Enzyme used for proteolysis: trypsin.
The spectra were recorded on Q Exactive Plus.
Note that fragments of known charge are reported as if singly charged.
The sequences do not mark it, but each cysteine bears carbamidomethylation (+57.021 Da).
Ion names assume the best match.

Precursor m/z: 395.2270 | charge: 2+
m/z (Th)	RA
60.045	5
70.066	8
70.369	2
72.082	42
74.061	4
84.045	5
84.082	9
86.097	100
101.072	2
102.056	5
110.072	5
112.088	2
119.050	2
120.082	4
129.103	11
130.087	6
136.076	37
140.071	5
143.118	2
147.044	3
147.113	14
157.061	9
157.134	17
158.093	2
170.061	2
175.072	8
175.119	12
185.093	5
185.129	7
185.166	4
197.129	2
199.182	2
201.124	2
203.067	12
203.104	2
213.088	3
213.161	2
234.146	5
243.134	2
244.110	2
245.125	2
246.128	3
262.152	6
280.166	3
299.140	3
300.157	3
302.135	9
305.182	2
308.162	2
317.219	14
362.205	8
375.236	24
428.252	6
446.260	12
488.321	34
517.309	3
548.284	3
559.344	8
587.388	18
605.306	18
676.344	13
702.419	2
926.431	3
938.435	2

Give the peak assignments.
y1 +R 175.12 | y2 +S 262.15 | y3 +I 375.24 | y4 +L 488.32 | y5 +V 587.39 | y6 +D 702.42 | b2 +SD 203.07 | b3 +V 302.14 | y1-NH3 158.09 | y2-NH3 245.13 | a1 60.05 | a2 175.07 | internal VL-CO 185.17 | internal IS 201.12 | internal VL 213.16 | immonium V 72.08 | immonium L/I 86.10 | immonium R-NH3 112.09

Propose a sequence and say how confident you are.
SDVLISR (confident)

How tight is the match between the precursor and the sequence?
By calculation the m/z is 395.2269, which means an error of +0.3 ppm.